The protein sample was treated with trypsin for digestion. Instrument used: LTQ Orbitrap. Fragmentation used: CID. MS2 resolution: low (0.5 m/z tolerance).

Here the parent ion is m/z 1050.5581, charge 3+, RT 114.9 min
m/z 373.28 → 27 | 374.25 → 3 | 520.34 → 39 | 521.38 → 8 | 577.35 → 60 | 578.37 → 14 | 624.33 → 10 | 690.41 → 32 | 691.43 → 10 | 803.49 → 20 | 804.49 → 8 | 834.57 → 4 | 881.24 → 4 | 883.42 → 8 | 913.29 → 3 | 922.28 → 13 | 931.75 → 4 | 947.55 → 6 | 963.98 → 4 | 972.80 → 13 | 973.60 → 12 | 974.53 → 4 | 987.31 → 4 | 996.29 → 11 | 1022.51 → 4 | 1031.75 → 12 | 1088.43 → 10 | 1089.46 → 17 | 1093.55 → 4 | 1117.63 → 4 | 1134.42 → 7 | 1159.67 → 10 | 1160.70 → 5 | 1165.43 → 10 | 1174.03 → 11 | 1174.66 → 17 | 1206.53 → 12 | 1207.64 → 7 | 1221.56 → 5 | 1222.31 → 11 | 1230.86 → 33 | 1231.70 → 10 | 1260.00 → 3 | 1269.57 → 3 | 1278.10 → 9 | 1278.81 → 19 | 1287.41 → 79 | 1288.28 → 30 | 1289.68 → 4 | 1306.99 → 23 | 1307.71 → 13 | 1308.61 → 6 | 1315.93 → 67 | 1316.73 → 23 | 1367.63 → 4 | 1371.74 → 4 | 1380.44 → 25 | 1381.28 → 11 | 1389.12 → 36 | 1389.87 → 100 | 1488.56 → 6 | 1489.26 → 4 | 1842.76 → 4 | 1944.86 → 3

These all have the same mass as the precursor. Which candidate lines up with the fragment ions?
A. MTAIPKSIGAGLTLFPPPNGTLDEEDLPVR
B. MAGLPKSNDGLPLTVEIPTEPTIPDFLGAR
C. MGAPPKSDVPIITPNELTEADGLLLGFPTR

Option C, MGAPPKSDVPIITPNELTEADGLLLGFPTR. Matching b and y ions: 5 for A, 5 for B and 30 for C.

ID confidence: firm, 99%
What each peak is:
373.28,y3
374.25,y3 isotope
520.34,y4
521.38,y4 isotope
577.35,y5
578.37,y5 isotope
690.41,y6
691.43,y6 isotope
803.49,y7
804.49,y7 isotope
881.24,b17^2+
883.42,b9
922.28,y17^2+
931.75,b18^2+
972.80,y18^2+
973.60,y9
974.53,y9 isotope
996.29,b19^2+
1022.51,b20-18^2+
1031.75,b20^2+
1089.46,b21^2+
1093.55,b11
1117.63,b22^2+
1134.42,y21^2+
1159.67,y11
1160.70,y11 isotope
1165.43,b23-18^2+ or b23-17^2+
1174.03,b23^2+
1206.53,b12
1207.64,b12 isotope
1221.56,b24-18^2+
1230.86,b24^2+
1278.10,b25-18^2+
1287.41,b25^2+
1289.68,b13-18
1306.99,b26-18^2+
1307.71,b13
1308.61,b13 isotope
1315.93,b26^2+
1371.74,y13-18
1380.44,b27-18^2+
1389.12,b27^2+
1488.56,b29^2+